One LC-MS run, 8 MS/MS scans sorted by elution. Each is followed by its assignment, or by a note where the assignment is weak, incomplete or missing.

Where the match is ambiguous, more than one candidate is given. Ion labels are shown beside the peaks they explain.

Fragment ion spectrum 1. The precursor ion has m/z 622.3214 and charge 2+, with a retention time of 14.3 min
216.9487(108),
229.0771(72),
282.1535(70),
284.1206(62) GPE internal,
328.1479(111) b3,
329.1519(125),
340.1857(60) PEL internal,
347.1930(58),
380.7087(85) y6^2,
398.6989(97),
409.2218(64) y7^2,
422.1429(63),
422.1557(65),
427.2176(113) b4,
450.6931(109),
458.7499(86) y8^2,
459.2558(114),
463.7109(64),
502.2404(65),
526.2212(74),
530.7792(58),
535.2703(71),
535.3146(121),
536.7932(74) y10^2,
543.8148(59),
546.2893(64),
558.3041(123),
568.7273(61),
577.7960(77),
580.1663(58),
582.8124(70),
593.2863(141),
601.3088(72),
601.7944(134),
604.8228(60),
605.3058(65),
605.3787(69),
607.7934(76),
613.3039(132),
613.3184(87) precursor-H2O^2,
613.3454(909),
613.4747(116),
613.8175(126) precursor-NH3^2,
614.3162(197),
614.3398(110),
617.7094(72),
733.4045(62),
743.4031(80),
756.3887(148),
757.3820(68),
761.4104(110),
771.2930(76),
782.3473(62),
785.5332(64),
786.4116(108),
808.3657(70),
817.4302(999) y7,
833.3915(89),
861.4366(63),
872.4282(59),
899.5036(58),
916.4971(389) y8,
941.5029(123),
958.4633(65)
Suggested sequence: (+42.01)-EGVVGPELHHK [outside chance, 30%]; or something unlisted [favoured, 70%]

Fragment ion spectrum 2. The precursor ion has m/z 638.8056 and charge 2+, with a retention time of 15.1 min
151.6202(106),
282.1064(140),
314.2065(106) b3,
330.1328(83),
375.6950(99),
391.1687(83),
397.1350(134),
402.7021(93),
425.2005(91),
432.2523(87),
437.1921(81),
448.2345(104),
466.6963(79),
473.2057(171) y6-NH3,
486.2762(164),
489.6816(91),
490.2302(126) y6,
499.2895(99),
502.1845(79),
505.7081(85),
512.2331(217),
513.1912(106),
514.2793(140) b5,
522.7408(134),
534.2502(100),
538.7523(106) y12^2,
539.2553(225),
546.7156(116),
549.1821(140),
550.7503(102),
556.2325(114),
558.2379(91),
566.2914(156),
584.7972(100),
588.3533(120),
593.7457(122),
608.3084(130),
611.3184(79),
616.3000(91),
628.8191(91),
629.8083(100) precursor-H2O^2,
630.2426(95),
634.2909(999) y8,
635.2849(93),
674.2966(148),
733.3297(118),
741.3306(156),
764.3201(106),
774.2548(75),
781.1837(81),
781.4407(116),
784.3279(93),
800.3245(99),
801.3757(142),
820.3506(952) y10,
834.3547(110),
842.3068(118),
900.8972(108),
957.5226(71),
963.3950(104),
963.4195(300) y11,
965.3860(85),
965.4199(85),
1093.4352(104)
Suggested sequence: SLLE(+14.02)GEGSSGGGGR [uncertain, 40%]; or something unlisted [uncertain, 60%]

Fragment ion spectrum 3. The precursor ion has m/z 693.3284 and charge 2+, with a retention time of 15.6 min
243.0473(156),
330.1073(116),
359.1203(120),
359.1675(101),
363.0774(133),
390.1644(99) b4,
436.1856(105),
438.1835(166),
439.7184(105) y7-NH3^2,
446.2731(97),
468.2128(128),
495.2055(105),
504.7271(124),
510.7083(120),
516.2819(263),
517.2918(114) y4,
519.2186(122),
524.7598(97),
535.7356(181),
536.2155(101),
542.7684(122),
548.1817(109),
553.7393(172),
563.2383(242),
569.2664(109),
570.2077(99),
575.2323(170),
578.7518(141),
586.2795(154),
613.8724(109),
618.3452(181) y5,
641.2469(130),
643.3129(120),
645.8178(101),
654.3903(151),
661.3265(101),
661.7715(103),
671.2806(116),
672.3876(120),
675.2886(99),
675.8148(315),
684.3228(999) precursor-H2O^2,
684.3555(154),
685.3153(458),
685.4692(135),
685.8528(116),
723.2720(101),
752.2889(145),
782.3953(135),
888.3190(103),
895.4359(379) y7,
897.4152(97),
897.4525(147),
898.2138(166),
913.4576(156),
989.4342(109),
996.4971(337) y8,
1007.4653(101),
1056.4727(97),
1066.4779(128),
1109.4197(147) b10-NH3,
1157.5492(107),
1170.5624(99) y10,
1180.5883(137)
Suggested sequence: QSSSTNYTNE(+14.02)LK [outside chance, 35%]; or something unlisted [favoured, 65%]

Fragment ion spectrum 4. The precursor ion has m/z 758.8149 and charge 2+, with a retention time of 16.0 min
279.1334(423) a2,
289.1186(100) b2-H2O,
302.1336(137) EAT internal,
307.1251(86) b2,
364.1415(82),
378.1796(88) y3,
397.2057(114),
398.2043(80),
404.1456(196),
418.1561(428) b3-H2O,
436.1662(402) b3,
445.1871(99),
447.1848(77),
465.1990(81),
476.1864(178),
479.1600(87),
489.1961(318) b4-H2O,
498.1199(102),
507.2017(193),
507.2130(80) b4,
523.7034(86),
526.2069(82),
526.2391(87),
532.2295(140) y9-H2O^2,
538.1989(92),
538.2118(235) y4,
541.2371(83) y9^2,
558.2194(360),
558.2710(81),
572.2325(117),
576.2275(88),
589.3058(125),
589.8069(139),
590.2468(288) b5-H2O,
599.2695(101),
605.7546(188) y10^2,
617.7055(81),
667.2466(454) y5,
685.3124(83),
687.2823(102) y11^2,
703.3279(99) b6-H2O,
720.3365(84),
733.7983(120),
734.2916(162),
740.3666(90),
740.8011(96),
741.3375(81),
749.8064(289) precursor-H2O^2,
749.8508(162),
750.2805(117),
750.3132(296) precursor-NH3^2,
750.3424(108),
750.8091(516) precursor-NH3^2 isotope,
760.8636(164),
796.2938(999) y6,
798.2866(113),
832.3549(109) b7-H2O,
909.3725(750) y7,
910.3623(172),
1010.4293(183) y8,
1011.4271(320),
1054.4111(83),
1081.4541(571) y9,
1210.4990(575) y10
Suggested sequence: E(+14.02)YEATLEEC(+57.02)C(+57.02)AK [probable, 90%]
Precursor error: -4.5 ppm
Order taken from the database: C10-K12

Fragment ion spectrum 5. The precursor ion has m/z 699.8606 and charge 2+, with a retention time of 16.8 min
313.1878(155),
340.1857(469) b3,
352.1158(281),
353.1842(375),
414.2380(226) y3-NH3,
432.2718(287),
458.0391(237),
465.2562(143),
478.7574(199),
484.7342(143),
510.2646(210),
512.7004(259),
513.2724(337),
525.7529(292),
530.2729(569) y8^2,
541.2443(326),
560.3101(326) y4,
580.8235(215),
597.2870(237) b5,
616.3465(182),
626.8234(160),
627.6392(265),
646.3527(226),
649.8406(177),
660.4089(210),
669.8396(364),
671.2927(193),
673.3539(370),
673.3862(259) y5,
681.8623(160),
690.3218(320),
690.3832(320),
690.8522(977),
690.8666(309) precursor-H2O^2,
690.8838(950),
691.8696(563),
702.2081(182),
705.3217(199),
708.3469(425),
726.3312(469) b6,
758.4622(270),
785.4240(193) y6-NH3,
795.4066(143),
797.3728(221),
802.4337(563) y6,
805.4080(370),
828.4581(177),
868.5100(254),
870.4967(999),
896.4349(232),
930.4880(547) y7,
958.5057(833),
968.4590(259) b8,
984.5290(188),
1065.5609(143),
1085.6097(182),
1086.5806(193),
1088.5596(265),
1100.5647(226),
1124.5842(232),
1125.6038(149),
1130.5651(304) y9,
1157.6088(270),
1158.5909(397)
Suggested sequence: (+26.02)-ELAEQELEKQR [favoured, 65%]; or something unlisted [outside chance, 35%]

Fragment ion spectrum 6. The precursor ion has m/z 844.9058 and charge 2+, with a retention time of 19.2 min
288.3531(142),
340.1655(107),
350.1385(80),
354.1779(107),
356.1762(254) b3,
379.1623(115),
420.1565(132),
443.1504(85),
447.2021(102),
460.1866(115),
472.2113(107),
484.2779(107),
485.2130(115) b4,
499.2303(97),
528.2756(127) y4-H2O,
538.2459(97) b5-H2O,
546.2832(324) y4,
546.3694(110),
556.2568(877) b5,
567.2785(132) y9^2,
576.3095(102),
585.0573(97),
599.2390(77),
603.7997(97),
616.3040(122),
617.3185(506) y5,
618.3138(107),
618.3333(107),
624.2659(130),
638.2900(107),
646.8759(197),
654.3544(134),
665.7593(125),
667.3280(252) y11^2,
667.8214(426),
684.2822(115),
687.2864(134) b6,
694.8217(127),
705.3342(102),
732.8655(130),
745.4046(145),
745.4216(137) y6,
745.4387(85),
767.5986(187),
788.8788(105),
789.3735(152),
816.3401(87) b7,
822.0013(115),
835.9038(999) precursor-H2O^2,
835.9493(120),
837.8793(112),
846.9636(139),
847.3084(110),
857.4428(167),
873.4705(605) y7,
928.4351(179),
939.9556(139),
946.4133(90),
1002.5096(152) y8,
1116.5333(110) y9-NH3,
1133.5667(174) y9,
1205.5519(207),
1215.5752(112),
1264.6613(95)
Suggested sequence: (+42.01)-ALEEAMEQKAELER [probable, 85%]; or something unlisted [outside chance, 15%]
Precursor error: -6.9 ppm
Order taken from the database: A1-E3, E11-R14

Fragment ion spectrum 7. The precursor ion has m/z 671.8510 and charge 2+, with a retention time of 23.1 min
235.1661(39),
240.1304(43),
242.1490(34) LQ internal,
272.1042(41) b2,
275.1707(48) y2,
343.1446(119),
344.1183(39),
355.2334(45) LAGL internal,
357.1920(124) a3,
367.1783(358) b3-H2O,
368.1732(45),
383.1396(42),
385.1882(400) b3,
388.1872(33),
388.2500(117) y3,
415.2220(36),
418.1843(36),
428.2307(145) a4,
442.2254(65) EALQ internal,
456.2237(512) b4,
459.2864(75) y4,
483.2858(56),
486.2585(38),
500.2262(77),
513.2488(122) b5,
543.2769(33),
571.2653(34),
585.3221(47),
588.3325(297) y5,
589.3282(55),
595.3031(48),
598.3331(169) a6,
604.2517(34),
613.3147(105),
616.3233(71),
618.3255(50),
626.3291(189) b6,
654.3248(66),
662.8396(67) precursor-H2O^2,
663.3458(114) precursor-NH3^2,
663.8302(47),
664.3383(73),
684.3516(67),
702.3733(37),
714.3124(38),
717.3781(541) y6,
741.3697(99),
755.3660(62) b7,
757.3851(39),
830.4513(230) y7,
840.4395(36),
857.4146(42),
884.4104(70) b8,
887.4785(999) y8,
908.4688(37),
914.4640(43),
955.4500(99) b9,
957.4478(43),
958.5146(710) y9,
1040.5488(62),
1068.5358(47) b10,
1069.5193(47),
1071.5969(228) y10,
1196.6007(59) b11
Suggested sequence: C(+39.99)KLAGLEEALQK [favoured, 75%]; or something unlisted [outside chance, 25%]

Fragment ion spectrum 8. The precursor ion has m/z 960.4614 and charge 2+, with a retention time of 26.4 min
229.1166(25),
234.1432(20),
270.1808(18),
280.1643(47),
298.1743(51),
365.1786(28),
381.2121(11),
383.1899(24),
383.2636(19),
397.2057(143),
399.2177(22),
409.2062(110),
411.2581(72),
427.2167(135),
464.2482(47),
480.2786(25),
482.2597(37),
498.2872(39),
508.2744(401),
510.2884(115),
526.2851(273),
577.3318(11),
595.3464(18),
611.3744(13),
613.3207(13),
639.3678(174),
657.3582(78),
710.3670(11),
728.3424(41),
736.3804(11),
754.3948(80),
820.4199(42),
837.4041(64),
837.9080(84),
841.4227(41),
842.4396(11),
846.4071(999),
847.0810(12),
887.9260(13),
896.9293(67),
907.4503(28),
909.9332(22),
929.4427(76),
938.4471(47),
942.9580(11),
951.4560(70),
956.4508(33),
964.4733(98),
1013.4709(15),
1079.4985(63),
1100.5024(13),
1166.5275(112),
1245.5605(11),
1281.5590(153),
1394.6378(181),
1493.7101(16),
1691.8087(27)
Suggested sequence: not identified

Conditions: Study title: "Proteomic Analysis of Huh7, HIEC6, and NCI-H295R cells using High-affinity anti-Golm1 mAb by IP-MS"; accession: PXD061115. organism=Homo sapiens. Sample conditions: strain: HIEC-6; treatment: control IgG pull-down; extract: immunoprecipitation. Protein digestion was performed with trypsin. Instrument = Bruker Daltonics timsTOF series.